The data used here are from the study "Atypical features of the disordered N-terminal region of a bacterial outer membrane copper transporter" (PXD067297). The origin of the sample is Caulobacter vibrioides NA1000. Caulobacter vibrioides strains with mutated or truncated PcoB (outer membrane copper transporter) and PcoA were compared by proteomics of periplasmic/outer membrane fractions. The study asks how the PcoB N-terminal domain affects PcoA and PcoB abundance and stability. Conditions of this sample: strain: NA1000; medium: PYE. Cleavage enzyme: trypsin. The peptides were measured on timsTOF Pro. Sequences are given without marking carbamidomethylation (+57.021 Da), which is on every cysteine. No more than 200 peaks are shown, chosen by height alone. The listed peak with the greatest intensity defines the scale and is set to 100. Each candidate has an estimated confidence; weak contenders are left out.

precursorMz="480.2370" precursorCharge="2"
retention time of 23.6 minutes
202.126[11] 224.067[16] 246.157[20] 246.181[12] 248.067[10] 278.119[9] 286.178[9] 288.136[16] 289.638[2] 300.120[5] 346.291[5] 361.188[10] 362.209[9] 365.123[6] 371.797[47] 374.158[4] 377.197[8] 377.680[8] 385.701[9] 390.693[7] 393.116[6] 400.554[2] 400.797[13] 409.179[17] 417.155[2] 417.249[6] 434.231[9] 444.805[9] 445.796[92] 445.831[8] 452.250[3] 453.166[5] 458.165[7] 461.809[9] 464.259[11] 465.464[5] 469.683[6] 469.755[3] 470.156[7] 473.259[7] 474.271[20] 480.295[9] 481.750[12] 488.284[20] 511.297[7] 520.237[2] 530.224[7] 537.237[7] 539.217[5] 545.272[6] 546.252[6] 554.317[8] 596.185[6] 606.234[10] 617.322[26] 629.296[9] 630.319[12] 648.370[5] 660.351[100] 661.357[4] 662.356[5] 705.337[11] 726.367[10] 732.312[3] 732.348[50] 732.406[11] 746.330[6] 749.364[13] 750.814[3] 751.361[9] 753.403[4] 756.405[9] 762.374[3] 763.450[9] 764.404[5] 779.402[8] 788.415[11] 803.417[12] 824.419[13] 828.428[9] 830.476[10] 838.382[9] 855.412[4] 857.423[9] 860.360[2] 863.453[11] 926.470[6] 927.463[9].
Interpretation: NGQWLDAR [99%]
PTMs: none
Elemental formula: C41H62N14O13
Calculated mass: 958.4621 Da
Mass error: -2.7 ppm
Bond coverage: 5 of 7
Protein: Endoglucanase H (CCNA_02137, A0A0H3C9N9)
Organism: Caulobacter vibrioides
Order taken from the database: N1-G2, A7-R8
Peaks accounted for:
y5	660.351
y4	474.271
y2	246.157
y6	788.415
y3	361.188
y6-H2O²⁺	385.701
y5 isotope	661.357